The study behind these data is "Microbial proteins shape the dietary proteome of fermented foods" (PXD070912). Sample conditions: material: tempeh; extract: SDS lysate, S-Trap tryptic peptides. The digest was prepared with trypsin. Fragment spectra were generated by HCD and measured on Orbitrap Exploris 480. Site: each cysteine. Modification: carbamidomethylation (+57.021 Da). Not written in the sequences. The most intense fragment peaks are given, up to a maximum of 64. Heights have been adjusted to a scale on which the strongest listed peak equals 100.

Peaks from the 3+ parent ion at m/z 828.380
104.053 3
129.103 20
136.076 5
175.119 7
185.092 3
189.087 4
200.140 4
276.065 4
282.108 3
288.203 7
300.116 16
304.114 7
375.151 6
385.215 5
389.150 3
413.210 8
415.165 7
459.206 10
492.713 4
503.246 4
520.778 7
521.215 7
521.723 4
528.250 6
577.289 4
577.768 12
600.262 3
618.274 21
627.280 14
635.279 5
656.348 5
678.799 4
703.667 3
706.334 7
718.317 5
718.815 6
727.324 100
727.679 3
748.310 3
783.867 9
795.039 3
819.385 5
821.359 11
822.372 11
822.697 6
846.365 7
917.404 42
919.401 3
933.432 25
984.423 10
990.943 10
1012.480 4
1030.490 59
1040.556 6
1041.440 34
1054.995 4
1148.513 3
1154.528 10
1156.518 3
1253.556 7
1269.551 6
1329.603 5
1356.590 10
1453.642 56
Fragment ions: y1 (175.119), y4 (577.289), y5 (706.334), y6 (821.359), y7 (984.423), y7²⁺ (492.713), y8 (1041.440), y9 (1154.528), y9²⁺ (577.768), y10 (1269.551), y10²⁺ (635.279), y11 (1356.590), y11²⁺ (678.799), y12 (1453.642), y12²⁺ (727.324), y13²⁺ (783.867), y14²⁺ (819.385), y16²⁺ (933.432), y17²⁺ (990.943), y18²⁺ (1054.995), b2 (189.087), b3 (304.114), b4 (375.151), b5 (503.246), b6 (618.274), b8 (846.365), b9 (917.404), b9²⁺ (459.206), b10 (1030.490), b13 (1329.603), y12-H2O²⁺ (718.317), y12-NH3²⁺ (718.815), b6-H2O (600.262), b10-H2O (1012.480), precursor-H2O³⁺ (822.372), precursor-NH3³⁺ (822.697), internal-PS (185.092), internal-AK (200.140), internal-DPMA (415.165), imm. M (104.053), imm. Y (136.076)
Candidates:
  TSDAKDPMAIPSDLGYDENCKR - high, 99%
Explained intensity: 80%
Bond coverage: 17 of 21
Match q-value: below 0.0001
Precursor neutral mass: 2482.118 Da
Stretches of unproven order: T1-S2, P7-M8, N19-K21